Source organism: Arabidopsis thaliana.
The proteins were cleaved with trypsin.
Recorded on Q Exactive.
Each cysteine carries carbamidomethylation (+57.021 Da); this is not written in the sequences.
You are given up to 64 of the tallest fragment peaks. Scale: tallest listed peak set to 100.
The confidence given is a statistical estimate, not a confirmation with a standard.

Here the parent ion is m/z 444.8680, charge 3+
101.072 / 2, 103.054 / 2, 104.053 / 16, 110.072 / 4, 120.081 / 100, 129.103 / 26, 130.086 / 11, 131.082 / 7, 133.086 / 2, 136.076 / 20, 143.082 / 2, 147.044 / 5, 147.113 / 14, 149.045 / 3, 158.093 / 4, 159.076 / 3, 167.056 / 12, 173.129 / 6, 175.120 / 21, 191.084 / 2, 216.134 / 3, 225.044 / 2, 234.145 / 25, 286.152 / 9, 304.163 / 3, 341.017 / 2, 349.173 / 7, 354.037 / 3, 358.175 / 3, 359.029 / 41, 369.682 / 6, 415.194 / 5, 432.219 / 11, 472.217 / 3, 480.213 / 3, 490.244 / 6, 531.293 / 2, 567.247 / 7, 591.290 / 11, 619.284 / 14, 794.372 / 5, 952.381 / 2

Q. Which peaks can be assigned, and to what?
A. y1 147.113, y2 234.145, y3 349.173, y4 480.213, y5 567.247, b4 490.244, b5 619.284, y1-H2O 129.103, y1-NH3 130.086, y2-H2O 216.134, a5 591.290, ARDE internal 472.217, immonium M 104.053, immonium F 120.081

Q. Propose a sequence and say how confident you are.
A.
1) FARDEFSMDSK	very high, 99%

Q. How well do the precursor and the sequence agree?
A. Calculated m/z 444.8678 implies an error of +0.4 ppm.

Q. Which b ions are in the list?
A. b4 and b5.

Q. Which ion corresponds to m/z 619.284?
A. You are looking at b5 at m/z 619.284, which corresponds to the first 5 residues (FARDE), charge 1+.

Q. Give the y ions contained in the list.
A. y1, y2, y3, y4 and y5.